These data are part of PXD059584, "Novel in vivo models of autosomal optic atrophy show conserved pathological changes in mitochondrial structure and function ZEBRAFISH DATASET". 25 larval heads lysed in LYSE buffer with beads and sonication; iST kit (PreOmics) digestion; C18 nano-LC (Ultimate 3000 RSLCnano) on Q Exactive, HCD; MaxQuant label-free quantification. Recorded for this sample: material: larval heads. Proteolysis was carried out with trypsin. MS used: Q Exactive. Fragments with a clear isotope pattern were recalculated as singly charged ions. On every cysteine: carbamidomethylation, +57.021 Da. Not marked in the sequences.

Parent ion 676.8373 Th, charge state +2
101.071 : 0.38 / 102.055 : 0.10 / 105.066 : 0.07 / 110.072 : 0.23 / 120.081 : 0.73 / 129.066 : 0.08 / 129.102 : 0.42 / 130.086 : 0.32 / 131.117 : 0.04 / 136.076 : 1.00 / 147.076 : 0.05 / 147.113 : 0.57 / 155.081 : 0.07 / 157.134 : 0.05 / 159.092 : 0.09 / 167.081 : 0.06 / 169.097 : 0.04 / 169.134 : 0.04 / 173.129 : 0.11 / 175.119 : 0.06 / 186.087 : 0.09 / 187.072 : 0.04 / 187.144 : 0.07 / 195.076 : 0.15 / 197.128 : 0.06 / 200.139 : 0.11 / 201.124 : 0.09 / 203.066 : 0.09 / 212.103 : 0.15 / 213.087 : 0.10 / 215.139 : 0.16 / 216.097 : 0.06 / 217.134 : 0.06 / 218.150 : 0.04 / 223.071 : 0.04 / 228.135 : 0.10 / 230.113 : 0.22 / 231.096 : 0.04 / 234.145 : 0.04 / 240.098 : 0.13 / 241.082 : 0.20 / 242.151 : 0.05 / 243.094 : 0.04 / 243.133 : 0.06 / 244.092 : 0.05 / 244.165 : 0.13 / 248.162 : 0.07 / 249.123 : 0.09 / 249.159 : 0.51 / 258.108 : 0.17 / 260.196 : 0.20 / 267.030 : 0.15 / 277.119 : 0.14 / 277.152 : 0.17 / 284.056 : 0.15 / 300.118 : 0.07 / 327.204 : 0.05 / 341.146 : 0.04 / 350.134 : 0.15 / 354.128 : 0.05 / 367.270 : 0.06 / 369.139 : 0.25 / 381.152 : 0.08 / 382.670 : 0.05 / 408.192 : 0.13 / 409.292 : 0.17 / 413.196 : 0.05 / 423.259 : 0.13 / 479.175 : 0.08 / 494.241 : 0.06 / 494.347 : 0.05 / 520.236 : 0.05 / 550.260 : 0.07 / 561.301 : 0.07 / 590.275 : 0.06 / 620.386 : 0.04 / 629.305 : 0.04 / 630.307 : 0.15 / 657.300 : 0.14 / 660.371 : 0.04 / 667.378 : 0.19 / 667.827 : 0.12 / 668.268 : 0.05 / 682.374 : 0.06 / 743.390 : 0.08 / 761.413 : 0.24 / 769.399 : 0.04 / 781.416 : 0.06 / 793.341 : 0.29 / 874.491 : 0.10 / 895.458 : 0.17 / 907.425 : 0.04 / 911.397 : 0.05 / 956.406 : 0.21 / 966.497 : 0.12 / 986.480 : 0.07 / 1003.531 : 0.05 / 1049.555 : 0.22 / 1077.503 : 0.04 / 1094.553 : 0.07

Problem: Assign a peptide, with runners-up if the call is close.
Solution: SDFEITVNAGTAK
ID confidence: secure

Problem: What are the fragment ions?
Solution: 147.113 is y1, 218.150 is y2, 561.301 is y6, 660.371 is y7, 761.413 is y8, 874.491 is y9, 1003.531 is y10, 203.066 is b2, 350.134 is b3, 479.175 is b4, 129.102 is y1-H2O, 130.086 is y1-NH3, 200.139 is y2-H2O, 201.124 is y2-NH3, 667.827 is parent-H2O++, 212.103 is int(AGT-H2O), 230.113 is int(AGT), 102.055 is immonium E, 120.081 is immonium F
Likely interfering peptide: QEQANNPFYIK (2+), giving 258.108 is b2, 260.196 is y2, 423.259 is y3, 667.378 is y5, 781.416 is y6, 966.497 is y8, 1094.553 is y9